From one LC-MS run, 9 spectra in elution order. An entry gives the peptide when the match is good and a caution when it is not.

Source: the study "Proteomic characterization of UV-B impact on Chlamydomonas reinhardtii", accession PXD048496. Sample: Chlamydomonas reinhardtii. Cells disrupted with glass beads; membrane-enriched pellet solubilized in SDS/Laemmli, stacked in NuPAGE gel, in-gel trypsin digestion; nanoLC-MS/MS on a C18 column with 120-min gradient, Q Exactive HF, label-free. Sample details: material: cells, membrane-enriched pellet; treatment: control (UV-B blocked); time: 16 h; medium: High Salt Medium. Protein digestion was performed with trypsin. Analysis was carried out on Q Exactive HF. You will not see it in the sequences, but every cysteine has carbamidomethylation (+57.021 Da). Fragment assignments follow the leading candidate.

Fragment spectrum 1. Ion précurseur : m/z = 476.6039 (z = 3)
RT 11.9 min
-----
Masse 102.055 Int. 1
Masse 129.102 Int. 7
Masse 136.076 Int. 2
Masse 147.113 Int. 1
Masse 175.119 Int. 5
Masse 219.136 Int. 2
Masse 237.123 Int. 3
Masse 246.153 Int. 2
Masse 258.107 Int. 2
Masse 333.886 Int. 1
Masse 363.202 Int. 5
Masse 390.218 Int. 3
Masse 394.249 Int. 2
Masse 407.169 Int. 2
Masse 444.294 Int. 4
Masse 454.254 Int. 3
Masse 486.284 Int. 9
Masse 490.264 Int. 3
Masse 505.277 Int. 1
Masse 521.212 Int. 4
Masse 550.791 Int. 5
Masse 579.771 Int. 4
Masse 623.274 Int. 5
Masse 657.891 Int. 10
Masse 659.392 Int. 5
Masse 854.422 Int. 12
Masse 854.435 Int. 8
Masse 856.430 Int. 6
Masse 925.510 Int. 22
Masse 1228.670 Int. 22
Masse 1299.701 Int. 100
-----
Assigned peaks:
102.055,imm E
175.119,y1
258.107,internal-QE
444.294,y4
486.284,y8^2
1228.670,y10
1299.701,y11
Putative peptide: KAQEIREEGVLR [high]
Bonds covered: 5 of 11
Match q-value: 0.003
Measured neutral mass: 1426.790 Da

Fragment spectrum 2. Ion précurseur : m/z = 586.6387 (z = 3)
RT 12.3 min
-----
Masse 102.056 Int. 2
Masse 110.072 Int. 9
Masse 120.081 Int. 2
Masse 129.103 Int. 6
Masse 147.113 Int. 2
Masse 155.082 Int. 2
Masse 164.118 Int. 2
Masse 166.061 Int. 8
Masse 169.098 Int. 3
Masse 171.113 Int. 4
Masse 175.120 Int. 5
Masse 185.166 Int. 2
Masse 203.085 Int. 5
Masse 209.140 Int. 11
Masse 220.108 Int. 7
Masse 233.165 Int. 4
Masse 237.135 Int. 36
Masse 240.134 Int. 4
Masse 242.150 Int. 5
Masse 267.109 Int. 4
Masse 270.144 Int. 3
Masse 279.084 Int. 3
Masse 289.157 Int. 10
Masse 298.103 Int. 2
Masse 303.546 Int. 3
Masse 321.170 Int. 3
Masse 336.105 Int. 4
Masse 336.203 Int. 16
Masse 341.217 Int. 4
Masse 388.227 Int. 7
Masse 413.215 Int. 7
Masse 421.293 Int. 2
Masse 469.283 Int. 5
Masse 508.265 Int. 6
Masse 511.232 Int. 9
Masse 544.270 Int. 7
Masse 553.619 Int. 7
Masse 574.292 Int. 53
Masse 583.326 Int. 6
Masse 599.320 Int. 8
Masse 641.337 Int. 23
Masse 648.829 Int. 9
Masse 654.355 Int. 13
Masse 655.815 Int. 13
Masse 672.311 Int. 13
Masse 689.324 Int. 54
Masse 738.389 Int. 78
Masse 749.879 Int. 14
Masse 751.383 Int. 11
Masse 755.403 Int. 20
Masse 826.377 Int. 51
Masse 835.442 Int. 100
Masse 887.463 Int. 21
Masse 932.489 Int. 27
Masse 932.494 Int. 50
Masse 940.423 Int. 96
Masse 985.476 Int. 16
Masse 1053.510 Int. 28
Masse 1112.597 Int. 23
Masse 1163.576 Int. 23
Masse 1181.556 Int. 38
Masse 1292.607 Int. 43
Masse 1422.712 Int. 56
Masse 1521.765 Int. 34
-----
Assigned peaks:
102.056,imm E
110.072,imm H
175.120,y1
209.140,a2
237.135,b2
242.150,internal-IQ
289.157,y2
336.203,b3
341.217,internal-VIQ
388.227,y3
553.619,y14^3
574.292,y5
689.324,y6
826.377,y7
940.423,y8
1053.510,y9
1163.576,y10-H2O
1181.556,y10
1292.607,y11-NH3
1422.712,y12
1521.765,y13
Putative peptide: VHVIQQINHDGEVNR [very high]
Bonds covered: 12 of 14
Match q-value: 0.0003
Measured neutral mass: 1756.894 Da

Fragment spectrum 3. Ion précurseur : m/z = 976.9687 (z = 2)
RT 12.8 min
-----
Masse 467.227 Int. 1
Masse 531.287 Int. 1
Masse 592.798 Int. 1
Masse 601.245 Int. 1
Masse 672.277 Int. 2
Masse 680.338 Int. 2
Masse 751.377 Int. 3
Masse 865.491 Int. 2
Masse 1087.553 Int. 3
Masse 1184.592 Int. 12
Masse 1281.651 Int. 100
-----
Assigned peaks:
467.227,internal-PPSGGA
531.287,y5
592.798,y14^2
601.245,b6
672.277,b7
1087.553,y13
1184.592,y14
1281.651,y15
Putative peptide: ETDSPAAPPSGGAAAAAAQQGK [low]
Measured neutral mass: 1951.923 Da

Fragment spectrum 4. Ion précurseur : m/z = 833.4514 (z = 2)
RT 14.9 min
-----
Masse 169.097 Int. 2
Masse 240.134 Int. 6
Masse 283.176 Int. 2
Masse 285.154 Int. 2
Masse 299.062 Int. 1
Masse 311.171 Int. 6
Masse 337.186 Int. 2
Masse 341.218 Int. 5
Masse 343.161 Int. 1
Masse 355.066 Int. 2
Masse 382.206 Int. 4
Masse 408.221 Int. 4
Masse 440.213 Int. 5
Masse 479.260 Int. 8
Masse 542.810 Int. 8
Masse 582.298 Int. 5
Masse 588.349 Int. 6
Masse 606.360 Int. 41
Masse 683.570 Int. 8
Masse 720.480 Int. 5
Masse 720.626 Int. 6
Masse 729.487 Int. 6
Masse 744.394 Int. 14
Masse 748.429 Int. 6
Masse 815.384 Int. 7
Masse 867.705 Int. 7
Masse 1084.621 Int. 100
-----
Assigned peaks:
169.097,internal-AP
240.134,b3
283.176,a4
285.154,internal-AAAA
311.171,b4
337.186,internal-PPAA
341.218,y3
343.161,internal-AAAE
382.206,b5
408.221,internal-PPAAA
440.213,internal-PAAAE
479.260,internal-PPAAAA
542.810,y12^2
606.360,y6
748.429,y8
1084.621,y12
Putative peptide: AAPAAAEPPAAAAPPAPPK [high]
Bonds covered: 7 of 18
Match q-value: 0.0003
Measured neutral mass: 1664.888 Da

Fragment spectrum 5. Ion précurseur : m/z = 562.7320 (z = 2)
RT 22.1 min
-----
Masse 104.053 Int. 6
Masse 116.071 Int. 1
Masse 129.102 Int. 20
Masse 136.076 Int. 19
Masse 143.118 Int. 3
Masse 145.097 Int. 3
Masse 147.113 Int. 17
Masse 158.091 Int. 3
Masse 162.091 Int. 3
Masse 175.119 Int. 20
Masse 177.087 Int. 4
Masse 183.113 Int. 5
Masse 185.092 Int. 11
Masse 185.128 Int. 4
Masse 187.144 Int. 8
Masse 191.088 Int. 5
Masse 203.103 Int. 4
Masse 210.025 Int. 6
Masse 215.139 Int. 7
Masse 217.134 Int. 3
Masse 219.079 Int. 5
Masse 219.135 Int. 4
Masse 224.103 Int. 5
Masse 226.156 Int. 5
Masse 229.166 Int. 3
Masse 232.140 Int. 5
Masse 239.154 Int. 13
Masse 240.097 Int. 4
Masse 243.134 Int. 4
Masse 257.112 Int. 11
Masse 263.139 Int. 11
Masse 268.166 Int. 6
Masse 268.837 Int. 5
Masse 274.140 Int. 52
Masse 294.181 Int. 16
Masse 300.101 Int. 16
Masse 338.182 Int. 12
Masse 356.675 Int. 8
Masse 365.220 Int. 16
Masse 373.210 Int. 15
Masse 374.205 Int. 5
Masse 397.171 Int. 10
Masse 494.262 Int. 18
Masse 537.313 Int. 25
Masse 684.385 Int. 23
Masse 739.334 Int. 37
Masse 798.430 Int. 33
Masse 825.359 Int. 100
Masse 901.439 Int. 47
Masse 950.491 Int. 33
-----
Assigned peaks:
104.053,imm M
129.102,y1-H2O
147.113,y1
294.181,y2
300.101,b3
365.220,y3
494.262,y4
825.359,y7
Putative peptide: [Gln->pyro-Glu]-QGMSDEEAFK [very high]
Bonds covered: 5 of 9
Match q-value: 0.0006
Measured neutral mass: 1123.449 Da

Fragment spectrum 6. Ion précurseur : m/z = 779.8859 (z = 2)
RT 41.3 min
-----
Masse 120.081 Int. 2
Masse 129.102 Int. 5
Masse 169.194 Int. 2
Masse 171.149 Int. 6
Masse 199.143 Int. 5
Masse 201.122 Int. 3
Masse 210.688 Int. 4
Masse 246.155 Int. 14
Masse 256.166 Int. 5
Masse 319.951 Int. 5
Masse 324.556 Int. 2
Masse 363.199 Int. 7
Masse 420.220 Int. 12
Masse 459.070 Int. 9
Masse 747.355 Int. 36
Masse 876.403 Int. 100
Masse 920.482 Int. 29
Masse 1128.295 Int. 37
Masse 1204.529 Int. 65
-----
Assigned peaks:
171.149,a2
199.143,b2
246.155,y2
256.166,b3
747.355,y7
876.403,y8
1204.529,y11
Putative peptide: VVGVDNVESAVEDAR [high]
Bonds covered: 6 of 14
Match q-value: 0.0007
Measured neutral mass: 1557.757 Da

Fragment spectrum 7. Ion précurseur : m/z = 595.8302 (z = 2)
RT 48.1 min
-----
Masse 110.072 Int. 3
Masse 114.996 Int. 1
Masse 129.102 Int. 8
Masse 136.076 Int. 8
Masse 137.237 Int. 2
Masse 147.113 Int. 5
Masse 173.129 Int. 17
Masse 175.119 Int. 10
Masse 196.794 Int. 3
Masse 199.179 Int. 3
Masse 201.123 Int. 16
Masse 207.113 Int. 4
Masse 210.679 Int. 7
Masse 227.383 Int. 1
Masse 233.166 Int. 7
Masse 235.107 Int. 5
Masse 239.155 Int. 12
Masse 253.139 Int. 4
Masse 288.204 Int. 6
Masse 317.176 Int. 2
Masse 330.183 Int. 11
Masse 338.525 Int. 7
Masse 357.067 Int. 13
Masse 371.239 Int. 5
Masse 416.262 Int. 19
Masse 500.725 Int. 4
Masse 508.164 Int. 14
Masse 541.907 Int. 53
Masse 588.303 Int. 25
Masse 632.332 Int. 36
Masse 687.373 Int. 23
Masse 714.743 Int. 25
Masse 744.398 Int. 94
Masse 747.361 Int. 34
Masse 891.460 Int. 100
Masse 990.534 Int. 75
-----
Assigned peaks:
173.129,a2
175.119,y1
201.123,b2
288.204,y2
416.262,y4
588.303,y6
687.373,y7
744.398,y8
891.460,y9
990.534,y10
Putative peptide: SIVFGVGDAGLR [very high]
Bonds covered: 8 of 11
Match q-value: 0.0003
Measured neutral mass: 1189.646 Da

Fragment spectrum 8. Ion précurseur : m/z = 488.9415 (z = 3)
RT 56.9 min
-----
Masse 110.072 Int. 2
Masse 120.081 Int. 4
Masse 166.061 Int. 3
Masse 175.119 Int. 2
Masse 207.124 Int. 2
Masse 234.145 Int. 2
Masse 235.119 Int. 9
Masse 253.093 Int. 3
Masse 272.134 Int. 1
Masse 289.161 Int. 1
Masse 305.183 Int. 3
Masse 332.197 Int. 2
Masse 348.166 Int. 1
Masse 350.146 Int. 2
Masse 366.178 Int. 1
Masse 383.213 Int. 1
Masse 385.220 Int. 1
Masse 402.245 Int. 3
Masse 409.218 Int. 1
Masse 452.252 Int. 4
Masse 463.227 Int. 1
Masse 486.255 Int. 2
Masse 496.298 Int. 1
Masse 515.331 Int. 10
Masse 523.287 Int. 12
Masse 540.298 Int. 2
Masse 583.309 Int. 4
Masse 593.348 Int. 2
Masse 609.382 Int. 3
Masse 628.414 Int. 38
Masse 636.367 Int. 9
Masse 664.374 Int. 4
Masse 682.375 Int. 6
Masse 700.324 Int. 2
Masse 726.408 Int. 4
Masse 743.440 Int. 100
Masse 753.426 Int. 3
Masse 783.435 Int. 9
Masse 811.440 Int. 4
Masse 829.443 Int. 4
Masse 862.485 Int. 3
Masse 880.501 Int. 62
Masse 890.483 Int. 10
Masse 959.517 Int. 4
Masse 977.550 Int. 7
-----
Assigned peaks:
120.081,imm F
234.145,y2
235.119,b4-NH3^2
305.183,y3
332.197,internal-FLA
383.213,y7-H2O^2
452.252,y4
486.255,b4
523.287,y5
583.309,b5
636.367,y6
664.374,b6-H2O
682.375,b6
783.435,y7
811.440,b7-H2O
829.443,b7
Putative peptide: LKDEPVFLAFASK [very high]
Bonds covered: 8 of 12
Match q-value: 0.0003
Measured neutral mass: 1463.803 Da

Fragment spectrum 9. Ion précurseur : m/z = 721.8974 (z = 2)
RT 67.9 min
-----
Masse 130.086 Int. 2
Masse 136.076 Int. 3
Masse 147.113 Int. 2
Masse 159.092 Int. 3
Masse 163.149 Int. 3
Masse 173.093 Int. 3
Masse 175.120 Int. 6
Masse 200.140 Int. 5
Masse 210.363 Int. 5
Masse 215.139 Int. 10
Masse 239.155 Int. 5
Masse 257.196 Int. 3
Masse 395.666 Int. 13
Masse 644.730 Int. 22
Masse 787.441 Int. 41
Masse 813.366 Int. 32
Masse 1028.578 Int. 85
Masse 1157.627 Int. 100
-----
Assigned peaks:
173.093,b2
175.120,y1
787.441,y7
1028.578,y9
1157.627,y10
Putative peptide: TAIEQLLEVEAAR [high]
Bonds covered: 5 of 12
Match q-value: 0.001
Measured neutral mass: 1441.780 Da